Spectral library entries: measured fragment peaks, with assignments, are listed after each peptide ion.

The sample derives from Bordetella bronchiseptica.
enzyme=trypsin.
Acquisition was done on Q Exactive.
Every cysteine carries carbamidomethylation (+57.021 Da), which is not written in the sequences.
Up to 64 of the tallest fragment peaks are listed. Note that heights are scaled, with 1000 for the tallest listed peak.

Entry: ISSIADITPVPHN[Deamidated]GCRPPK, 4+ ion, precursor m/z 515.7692
m/z 104.434 I 134
m/z 110.071 I 565 imm H
m/z 120.081 I 133
m/z 129.102 I 135 y1-H2O+
m/z 147.076 I 77
m/z 156.076 I 99
m/z 166.061 I 325
m/z 169.133 I 797 internal PV-CO
m/z 173.128 I 877 a2+
m/z 175.118 I 106
m/z 181.095 I 89 internal TP-H2O
m/z 183.112 I 235 b2-H2O+
m/z 183.149 I 91
m/z 187.070 I 77 internal AD
m/z 197.128 I 236 internal PV
m/z 199.107 I 120 internal TP
m/z 201.123 I 647 b2+
m/z 204.134 I 87
m/z 207.123 I 268 internal PH-CO
m/z 215.138 I 123 internal IT
m/z 229.117 I 142 internal DI
m/z 235.119 I 1000 internal PH
m/z 244.165 I 88 y2+
m/z 252.133 I 168
m/z 253.093 I 92 internal HN[Deamidated]
m/z 253.130 I 115
m/z 270.145 I 455 b3-H2O+
m/z 272.159 I 99 internal SIA
m/z 288.154 I 178 b3+
m/z 300.155 I 194 internal IAD
m/z 330.165 I 95 internal DIT
m/z 341.180 I 77
m/z 341.217 I 256 y3+
m/z 350.145 I 158 internal PHN[Deamidated]
m/z 359.191 I 171 internal SSIA
m/z 369.177 I 129
m/z 383.230 I 82 b4-H2O+
m/z 387.187 I 130 internal SIAD
m/z 417.740 I 83
m/z 456.207 I 181
m/z 474.217 I 148
m/z 483.733 I 433 y8++
m/z 488.725 I 83
m/z 523.253 I 129
m/z 523.746 I 93 y9-NH3++
m/z 532.258 I 961 y9++
m/z 548.275 I 112
m/z 569.292 I 101 b6-H2O+
m/z 587.301 I 273 b6+
m/z 630.319 I 142 y11++
m/z 648.317 I 180
m/z 649.321 I 238
m/z 681.342 I 83
m/z 714.369 I 515 y6+
m/z 716.379 I 78
m/z 786.438 I 130
m/z 811.383 I 143
m/z 812.374 I 127 y7-NH3+
m/z 814.453 I 78
m/z 829.396 I 997 y7+
m/z 830.411 I 331 y15++
m/z 831.399 I 143
m/z 966.448 I 151 y8+
m/z 1063.509 I 442 y9+
Chance of being right: 99%